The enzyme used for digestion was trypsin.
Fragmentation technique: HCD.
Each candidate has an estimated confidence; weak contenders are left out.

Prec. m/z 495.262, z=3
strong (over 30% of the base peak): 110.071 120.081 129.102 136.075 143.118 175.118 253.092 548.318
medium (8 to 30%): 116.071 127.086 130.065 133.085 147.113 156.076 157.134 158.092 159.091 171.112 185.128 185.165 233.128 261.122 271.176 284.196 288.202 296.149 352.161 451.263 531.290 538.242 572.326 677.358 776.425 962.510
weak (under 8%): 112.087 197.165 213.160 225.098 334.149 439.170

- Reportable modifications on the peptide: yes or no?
  No reportable modification.

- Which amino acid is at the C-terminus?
  It is arginine (R).

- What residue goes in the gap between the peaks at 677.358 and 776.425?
  Here the gap is 99.067, a match for valine (V) with its residue mass of 99.068.

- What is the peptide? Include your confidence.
  GLVDHWVEPYLR, 99%

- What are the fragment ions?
  175.118 (y_1+) | 288.202 (y_2+) | 451.263 (y_3+) | 548.318 (y_4+) | 677.358 (y_5+) | 776.425 (y_6+) | 962.510 (y_7+) | 171.112 (b_2+) | 158.092 (y_1-NH3+) | 271.176 (y_2-NH3+) | 531.290 (y_4-NH3+) | 143.118 (a_2+) | 185.165 (int LV-CO) | 213.160 (int LV) | 225.098 (int DH-CO) | 233.128 (int PY-CO) | 253.092 (int DH) | 261.122 (int PY) | 352.161 (int VDH) | 439.170 (int DHW) | 538.242 (int VDHW) | 110.071 (immonium H) | 112.087 (immonium R-NH3) | 136.075 (immonium Y) | 159.091 (immonium W)

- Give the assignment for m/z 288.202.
  The peak at m/z 288.202 is assigned to y_2+, which represents the last 2 residues (LR), charge 1+.

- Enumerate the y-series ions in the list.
  y1, y2, y3, y4, y5, y6 and y7.